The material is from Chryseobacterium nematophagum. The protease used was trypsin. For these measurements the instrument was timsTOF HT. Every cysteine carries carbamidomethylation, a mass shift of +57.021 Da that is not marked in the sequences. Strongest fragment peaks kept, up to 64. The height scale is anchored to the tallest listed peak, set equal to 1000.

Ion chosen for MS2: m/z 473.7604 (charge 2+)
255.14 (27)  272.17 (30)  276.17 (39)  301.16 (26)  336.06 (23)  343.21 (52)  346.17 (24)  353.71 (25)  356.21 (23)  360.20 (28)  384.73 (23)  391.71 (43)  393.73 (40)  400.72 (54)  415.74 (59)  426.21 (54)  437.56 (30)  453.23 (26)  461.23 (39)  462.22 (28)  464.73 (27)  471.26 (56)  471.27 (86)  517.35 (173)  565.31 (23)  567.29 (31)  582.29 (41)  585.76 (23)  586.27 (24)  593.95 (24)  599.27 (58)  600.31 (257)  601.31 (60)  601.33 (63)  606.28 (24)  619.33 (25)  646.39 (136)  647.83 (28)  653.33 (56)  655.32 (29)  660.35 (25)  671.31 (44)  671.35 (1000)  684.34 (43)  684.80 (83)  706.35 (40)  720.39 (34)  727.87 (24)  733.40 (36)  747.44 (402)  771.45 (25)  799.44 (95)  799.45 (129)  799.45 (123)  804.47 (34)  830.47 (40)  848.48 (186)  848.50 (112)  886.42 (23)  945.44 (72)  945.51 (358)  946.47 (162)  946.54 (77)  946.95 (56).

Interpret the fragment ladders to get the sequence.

Converting the precursor at m/z 473.7604 (2+) to neutral mass gives 945.506 Da.

y ladder, starting at 19.018 for water plus a proton, read from the C-terminus:
y2 272.17: +253.15 = maybe P + R; order not shown
y3 343.21: +71.04 = A
y4 471.27: +128.06 = Q
y5 600.31: +129.04 = E
y6 671.35: +71.04 = A
y7 799.44: +128.09 = K
MH+ minus the last y ion: 147.07 = F

Partial sequence: FKAEQA[253.15].

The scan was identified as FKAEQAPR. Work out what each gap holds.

PR weighs 253.154, for the gap of 253.15.
Whole peptide: calculated 945.503 Da, measured 945.506.

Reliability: 0.99
Peak identities: 671.35 y6 | 600.31 y5 | 799.44 y7 | 471.27 y4 | 653.33 y6-H2O | 343.21 y3 | 391.71 y7-NH3++ | 276.17 b2 | 272.17 y2 | 255.14 y2-NH3